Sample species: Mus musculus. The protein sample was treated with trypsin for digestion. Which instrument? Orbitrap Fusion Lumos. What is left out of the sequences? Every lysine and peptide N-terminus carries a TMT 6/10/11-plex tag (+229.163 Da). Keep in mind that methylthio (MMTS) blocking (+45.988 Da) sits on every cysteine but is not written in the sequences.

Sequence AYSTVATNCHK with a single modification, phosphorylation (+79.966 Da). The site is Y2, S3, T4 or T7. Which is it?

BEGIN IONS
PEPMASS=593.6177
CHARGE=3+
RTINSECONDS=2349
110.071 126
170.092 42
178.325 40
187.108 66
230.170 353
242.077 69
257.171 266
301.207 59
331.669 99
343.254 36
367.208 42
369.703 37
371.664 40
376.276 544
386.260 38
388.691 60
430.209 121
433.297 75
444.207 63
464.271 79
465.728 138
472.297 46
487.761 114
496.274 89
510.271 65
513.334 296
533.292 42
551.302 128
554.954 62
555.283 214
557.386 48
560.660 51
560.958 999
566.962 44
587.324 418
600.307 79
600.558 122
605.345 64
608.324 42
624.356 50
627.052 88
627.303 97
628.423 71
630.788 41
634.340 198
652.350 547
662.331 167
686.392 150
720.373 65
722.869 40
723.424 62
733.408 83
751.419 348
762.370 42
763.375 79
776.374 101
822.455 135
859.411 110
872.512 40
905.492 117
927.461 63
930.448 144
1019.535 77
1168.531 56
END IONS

Looking at b(4) at 652.350, b(5) at 751.419 and b(6) at 822.455, the match is with T7, not with T4. A modification at T7 accounts for b(4) at 652.350, b(5) at 751.419 and b(6) at 822.455, whereas one at S3 does not. T7 accounts for b(4) at 652.350, b(5) at 751.419 and b(6) at 822.455, which Y2 cannot do. So it is T7: AYSTVAT[Phospho]NCHK.

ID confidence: confident
Peak annotations: immonium H = 110.071, intact tag = 230.170, y(2)^2+ = 257.171, b(1) = 301.207, y(3)^2+ = 331.669, y(1) = 376.276, y(4)^2+ = 388.691, y(5)-98^2+ = 430.209, b(2) = 464.271, y(6)-98^2+ = 465.728, y(2) = 513.334, b(3)-18 = 533.292, b(3) = 551.302, parent-98^3+ = 560.958, a(4) = 624.356, b(4)-18 = 634.340, b(4) = 652.350, y(3) = 662.331, a(5) = 723.424, b(5)-18 = 733.408, b(5) = 751.419, y(4) = 776.374, b(6) = 822.455, y(5)-98 = 859.411, b(7)-98 = 905.492, y(6)-98 = 930.448, b(8)-98 = 1019.535, b(9)-98 = 1168.531